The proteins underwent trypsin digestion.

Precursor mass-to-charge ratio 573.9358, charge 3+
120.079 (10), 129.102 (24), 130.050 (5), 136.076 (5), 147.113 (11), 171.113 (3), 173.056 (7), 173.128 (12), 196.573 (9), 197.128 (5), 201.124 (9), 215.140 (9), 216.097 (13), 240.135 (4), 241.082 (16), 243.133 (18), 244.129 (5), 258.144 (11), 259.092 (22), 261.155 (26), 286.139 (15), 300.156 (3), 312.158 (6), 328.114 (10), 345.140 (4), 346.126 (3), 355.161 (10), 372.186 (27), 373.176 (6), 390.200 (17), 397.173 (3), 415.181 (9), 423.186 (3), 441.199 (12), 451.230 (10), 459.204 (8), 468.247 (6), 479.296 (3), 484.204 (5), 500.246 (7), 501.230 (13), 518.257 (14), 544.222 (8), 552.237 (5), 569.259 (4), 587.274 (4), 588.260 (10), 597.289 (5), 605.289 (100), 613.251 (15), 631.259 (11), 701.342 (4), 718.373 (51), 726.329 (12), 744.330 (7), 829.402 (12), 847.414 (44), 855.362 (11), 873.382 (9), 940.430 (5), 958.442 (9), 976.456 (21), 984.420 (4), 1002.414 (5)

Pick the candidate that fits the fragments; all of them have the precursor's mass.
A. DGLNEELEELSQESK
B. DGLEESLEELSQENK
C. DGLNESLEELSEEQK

Option B. Matched b and y ions: 3 for A, 16 for B and 3 for C.

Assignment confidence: 99%
Assigned peaks:
129.102  y1-H2O
147.113  y1
171.113  internal GL
173.056  b2
173.128  internal SL-CO
201.124  internal SL
215.140  internal LE-CO
216.097  internal SQ
241.082  internal EE-H2O
243.133  internal LE
244.129  y2-NH3
258.144  a3
259.092  internal EE
261.155  y2
286.139  b3
300.156  internal GLE
328.114  internal EES-H2O
345.140  internal SQE
346.126  internal EES
372.186  y3-H2O
373.176  y3-NH3
390.200  y3
397.173  b4-H2O
415.181  b4
459.204  internal LEES
500.246  y4-H2O
501.230  y4-NH3
518.257  y4
544.222  b5
587.274  y5-H2O
588.260  y5-NH3
605.289  y5
613.251  b6-H2O
631.259  b6
701.342  y6-NH3
718.373  y6
726.329  b7-H2O
744.330  b7
829.402  y7-H2O
847.414  y7
855.362  b8-H2O
873.382  b8
958.442  y8-H2O
976.456  y8
984.420  b9-H2O
1002.414  b9